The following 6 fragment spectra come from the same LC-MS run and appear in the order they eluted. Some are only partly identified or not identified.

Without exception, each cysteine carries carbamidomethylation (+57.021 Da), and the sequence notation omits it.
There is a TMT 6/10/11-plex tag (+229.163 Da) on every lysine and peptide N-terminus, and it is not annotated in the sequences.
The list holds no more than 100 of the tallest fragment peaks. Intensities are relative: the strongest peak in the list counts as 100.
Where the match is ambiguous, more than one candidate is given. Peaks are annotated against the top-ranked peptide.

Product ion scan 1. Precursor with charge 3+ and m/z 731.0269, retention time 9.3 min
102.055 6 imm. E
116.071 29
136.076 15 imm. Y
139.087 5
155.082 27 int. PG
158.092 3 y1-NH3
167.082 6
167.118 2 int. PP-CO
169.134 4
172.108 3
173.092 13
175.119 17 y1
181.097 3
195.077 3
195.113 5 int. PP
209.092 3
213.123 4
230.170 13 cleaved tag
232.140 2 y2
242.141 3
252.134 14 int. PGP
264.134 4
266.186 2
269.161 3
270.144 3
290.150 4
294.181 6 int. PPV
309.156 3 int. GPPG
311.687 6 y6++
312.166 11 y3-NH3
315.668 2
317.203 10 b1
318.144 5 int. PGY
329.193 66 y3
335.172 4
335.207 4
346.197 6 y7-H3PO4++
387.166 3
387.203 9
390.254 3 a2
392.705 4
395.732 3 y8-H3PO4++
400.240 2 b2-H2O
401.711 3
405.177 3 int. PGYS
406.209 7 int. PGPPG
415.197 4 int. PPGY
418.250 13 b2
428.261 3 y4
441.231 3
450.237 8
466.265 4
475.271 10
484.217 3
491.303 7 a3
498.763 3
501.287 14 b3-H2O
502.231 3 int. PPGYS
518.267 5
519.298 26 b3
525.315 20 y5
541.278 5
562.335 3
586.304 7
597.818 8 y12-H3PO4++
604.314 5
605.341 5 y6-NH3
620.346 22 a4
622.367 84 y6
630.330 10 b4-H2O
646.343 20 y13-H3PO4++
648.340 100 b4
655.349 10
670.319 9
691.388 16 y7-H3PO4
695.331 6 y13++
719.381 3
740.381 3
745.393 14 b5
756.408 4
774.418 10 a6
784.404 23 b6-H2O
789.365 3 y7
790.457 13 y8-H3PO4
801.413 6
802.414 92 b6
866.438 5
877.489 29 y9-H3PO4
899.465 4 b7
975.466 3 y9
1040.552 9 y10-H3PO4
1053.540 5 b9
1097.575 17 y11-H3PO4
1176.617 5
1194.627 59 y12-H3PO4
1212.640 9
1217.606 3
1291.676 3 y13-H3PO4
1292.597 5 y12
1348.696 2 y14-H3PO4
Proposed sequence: STTEPGPPGYSVS(ph)PPVPGR
Certainty: 99%
Precursor neutral mass: 2190.059 Da | Residues the ladder does not order: P8-G9, S11-V12

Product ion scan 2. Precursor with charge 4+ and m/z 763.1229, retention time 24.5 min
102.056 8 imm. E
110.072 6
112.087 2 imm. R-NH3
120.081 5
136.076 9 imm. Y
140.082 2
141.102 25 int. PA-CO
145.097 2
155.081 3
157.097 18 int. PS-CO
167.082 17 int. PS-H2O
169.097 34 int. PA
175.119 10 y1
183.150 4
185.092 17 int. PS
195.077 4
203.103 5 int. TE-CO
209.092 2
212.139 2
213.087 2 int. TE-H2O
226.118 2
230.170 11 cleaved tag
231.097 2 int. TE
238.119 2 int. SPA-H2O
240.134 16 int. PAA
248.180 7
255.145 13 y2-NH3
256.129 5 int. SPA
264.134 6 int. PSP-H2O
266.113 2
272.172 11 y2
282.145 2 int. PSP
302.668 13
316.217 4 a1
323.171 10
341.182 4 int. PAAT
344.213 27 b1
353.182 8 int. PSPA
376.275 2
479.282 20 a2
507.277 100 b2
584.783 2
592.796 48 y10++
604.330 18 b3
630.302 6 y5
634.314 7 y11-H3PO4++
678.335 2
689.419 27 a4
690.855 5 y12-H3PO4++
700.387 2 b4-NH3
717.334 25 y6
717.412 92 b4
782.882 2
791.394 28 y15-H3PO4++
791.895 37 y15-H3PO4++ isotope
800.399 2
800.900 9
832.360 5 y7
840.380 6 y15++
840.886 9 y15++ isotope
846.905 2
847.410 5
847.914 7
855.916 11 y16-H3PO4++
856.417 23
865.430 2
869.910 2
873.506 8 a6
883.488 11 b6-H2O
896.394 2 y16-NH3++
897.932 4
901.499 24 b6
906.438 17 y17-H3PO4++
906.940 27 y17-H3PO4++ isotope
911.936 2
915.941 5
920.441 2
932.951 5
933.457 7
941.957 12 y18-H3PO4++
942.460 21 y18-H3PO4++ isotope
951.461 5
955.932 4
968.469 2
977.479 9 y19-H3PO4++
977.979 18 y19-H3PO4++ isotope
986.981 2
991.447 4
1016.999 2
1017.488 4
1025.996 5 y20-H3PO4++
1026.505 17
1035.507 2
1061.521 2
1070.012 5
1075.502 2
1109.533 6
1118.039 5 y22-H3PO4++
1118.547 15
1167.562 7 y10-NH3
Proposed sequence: NYPLPSPAATEGGSLT(ph)PVRDSPCTPR
Certainty: 99%
Precursor neutral mass: 3048.462 Da | Residues the ladder does not order: P5-S6, P7-E11, G12-T16, P17-R19, P22-T24

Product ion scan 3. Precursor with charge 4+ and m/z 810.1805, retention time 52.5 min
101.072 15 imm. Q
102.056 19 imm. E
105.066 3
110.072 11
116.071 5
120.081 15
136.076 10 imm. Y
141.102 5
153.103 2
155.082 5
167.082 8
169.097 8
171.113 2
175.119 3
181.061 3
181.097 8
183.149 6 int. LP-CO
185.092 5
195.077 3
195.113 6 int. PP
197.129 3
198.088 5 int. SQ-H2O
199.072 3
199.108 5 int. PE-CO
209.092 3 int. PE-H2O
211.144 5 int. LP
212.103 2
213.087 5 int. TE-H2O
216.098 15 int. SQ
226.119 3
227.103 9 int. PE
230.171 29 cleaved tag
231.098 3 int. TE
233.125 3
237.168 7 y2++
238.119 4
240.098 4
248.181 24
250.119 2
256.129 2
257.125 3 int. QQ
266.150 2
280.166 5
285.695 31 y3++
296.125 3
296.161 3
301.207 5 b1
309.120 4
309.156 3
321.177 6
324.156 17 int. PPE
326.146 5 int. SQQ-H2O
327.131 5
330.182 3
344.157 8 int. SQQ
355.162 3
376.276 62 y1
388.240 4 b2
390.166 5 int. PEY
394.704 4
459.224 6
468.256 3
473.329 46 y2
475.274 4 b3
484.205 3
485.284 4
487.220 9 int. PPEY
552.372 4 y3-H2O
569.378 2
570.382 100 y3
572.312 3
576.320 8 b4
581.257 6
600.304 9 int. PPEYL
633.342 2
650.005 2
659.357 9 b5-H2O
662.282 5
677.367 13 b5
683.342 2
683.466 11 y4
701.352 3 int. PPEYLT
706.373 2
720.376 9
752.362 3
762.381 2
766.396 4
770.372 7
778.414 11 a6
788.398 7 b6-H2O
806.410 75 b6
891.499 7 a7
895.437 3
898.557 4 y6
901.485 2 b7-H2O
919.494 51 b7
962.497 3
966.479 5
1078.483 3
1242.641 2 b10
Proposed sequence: ASSTTELPPEYLTS(ph)PLSQQSQLPPK
Certainty: 55%
Other possibilities: ASSTTELPPEYLTSPLS(ph)QQSQLPPK (20%); ASSTTELPPEYLT(ph)SPLSQQSQLPPK (10%); ASSTTELPPEY(ph)LTSPLSQQSQLPPK (10%)
The site of the modification is ambiguous.
Precursor neutral mass: 3236.693 Da

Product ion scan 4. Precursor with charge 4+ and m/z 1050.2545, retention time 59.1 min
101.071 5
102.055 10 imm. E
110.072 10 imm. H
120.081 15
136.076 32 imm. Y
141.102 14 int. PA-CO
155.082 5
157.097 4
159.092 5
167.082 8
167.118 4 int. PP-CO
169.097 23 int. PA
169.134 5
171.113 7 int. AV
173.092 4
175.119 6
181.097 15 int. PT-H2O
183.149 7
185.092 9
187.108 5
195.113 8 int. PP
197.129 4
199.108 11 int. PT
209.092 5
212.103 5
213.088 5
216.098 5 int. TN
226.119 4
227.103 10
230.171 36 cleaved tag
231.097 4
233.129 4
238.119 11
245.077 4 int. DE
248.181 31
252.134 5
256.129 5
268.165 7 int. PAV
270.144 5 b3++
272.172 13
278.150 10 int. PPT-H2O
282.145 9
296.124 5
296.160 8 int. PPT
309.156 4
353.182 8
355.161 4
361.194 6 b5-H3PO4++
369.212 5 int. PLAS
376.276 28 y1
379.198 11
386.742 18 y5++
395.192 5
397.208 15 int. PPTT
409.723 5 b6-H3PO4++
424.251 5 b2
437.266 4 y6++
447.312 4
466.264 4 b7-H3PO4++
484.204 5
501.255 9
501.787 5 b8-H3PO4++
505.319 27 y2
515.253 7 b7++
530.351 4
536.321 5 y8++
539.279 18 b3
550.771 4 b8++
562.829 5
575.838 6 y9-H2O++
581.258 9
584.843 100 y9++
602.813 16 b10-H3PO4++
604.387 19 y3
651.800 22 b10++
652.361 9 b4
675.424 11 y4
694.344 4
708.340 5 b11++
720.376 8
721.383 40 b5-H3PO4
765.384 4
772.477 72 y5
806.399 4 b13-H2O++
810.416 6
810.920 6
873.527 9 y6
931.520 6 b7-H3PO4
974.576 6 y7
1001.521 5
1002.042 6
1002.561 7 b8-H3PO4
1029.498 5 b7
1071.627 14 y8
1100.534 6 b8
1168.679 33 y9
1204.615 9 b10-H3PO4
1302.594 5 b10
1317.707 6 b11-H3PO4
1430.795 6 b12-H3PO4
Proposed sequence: GHDLS(ph)PLASDILTNTSGSM(ox)DEGDDYLPPTTPAVEK
Certainty: 99%
Precursor neutral mass: 4196.989 Da | Residues the ladder does not order: G1-H2, S5-L7, S9-D10, L12-L26

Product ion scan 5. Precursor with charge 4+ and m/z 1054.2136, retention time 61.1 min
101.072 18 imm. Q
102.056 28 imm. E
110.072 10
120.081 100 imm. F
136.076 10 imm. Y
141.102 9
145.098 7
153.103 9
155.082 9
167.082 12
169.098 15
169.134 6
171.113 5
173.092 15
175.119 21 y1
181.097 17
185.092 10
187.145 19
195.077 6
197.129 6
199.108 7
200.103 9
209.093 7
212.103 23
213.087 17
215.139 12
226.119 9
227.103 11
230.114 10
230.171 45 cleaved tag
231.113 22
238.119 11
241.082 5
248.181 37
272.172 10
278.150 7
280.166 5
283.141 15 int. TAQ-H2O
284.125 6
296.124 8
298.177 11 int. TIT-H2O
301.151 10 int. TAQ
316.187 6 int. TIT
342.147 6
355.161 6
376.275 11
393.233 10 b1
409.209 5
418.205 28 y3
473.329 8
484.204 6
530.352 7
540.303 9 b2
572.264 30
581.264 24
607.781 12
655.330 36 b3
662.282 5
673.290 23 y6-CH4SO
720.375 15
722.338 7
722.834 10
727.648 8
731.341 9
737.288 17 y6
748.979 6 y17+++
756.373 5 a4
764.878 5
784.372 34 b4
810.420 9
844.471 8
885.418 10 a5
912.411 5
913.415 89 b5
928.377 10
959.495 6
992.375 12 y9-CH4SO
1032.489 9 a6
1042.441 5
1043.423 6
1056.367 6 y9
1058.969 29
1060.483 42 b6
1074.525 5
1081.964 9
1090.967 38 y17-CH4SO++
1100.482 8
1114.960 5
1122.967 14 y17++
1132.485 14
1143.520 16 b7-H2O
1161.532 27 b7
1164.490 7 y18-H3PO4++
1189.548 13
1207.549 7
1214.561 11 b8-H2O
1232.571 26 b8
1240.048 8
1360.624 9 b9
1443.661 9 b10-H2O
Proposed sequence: YFDEEFTAQTITIT(ph)PPEKYDDDGM(ox)DGM(ox)DNER
Certainty: 85%
Other possibilities: YFDEEFTAQTIT(ph)ITPPEKYDDDGM(ox)DGM(ox)DNER (10%)
The site of the modification is ambiguous.
Precursor neutral mass: 4212.825 Da | Residues the ladder does not order: T10-T14, P15-D22, G23-D25, G26-D28, N29-E30

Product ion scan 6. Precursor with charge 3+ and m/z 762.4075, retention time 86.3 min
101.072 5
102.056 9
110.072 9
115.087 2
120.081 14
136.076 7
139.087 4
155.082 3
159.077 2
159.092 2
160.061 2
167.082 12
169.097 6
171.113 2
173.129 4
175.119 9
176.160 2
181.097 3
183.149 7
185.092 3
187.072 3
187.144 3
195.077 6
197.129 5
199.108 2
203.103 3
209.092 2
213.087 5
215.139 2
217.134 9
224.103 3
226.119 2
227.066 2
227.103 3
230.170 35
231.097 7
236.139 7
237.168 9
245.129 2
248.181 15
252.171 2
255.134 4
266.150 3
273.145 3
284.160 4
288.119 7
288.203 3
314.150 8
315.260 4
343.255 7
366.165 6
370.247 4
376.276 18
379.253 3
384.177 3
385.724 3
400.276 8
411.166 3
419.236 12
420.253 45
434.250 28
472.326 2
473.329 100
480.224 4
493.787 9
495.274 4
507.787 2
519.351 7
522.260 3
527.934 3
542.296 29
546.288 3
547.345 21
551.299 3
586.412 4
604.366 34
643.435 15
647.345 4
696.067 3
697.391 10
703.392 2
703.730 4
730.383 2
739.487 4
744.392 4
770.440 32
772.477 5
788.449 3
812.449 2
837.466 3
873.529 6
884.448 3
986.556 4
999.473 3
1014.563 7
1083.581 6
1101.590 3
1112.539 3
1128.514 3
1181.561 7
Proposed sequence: no peptide assigned
Precursor neutral mass: 2284.201 Da

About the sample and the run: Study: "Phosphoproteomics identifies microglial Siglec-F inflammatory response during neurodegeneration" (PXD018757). The sample comes from Mus musculus. The sample: method: TMT labelled, phosphopeptide enrichment, LC-MS/MS. Digest: trypsin. Acquired with HCD fragmentation.